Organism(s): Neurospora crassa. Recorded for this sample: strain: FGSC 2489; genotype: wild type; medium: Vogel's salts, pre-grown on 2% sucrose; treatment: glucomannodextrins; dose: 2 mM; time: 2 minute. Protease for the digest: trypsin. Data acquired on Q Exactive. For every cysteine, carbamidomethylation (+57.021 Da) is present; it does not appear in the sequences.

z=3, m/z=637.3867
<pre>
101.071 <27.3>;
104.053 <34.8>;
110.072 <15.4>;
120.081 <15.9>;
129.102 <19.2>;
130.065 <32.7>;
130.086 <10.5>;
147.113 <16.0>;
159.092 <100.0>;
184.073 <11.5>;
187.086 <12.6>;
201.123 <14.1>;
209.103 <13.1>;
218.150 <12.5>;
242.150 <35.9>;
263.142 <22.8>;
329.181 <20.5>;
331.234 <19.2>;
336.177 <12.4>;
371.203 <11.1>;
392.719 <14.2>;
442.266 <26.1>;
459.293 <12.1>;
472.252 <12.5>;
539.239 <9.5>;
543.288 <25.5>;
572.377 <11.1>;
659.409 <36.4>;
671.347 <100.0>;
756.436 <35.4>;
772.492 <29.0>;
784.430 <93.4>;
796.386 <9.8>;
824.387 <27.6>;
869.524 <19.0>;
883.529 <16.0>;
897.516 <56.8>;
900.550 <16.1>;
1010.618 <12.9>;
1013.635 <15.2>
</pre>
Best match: RVDTAQLLLQISLQLAK - confident, 99%
Modifications: none
Elemental formula: C85H152N24O25
Calculated mass: 1909.1360 Da
Bonds covered: 14 of 16
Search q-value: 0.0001
Precursor neutral mass: 1909.138 Da
Order not shown by the fragments: R1-D3
Ions assigned:
- 147.113: y1
- 218.150: y2
- 331.234: y3
- 459.293: y4
- 572.377: y5
- 659.409: y6
- 772.492: y7
- 900.550: y8
- 1013.635: y9
- 371.203: b3
- 472.252: b4
- 543.288: b5
- 671.347: b6
- 336.177: b6²⁺
- 784.430: b7
- 392.719: b7²⁺
- 897.516: b8
- 129.102: y1-H2O
- 130.086: y1-NH3
- 201.123: y2-NH3
- 442.266: y4-NH3
- 883.529: y8-NH3
- 120.081: b2-NH3²⁺
- 263.142: b5-H2O²⁺
- 756.436: a7
- 869.524: a8
- 242.150: internal QL
- 329.181: internal QIS
- 101.071: imm(Q)